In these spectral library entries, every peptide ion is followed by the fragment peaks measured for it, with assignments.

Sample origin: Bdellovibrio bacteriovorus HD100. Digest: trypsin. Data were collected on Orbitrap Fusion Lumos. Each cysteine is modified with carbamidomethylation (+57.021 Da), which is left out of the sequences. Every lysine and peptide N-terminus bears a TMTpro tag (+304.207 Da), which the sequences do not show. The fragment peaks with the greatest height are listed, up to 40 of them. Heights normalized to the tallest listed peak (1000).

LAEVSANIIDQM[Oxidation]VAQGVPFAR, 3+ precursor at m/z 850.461
175.119[78] [y1+] 226.819[525] 230.170[55] 273.119[85] [internal-SAN] 359.226[87] 391.127[67] [internal-DQM[Oxidation]]
393.736[151] 402.742[163] 420.240[127] 429.255[154] 451.319[94] 473.250[87] [y4-NH3+]
489.338[110] [b2+] 490.276[1000] [y4+] 495.283[84] 551.823[227] 589.342[68] [y5+] 618.377[340] [b3+]
646.364[242] [y6+] 717.446[343] [b4+] 771.428[65] 774.425[134] [y7+] 779.405[118] 786.467[77] [b5-H2O+]
794.426[56] 803.422[144] 804.481[186] [b5+] 845.459[315] [y8+] 875.517[200] [b6+] 944.528[165] [y9+]
961.565[57] [a7+] 989.556[528] [b7+] 1027.566[60] [y10-CH4SO+] 1091.566[62] [y10+] 1102.638[221] [b8+] 1215.723[111] [b9+]
1270.650[152] [y12-CH4SO+] 1280.800[79] 1335.648[70] 1383.740[114] [y13-CH4SO+]
Probability: 0.99

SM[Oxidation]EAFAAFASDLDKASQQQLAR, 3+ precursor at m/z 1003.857
226.817[271] 226.833[72] 230.169[33] 305.214[34] [tag ion] 392.247[31] [b1+] 514.755[28]
615.356[22] [y5+] 667.395[172] [y9++] 724.910[33] [y10++] 738.359[22] 739.361[32] [b4+] 781.452[105] [y11++]
822.429[29] [b5-CH4SO+] 830.446[52] [y7+] 838.967[23] [y12++] 882.478[33] [y13++] 886.428[38] [b5+] 893.468[35] [b6-CH4SO+]
901.483[44] [y8+] 929.538[57] 954.177[46] 970.586[85] 976.523[47] 982.190[58]
982.523[1000] [y15-H2O++] 1027.048[28] [y16++] 1028.507[29] [b7+] 1077.613[32] 1111.568[28] [b8-CH4SO+] 1384.674[49] [b11-CH4SO+]
1392.715[161] 1395.723[175] 1424.718[89] 1428.223[103] 1561.899[25] [y11+] 1763.951[37] [y13+]
1834.991[35] [y14+] 1982.067[29] [y15+] 2980.817[36] 2981.512[25]
Probability: 0.99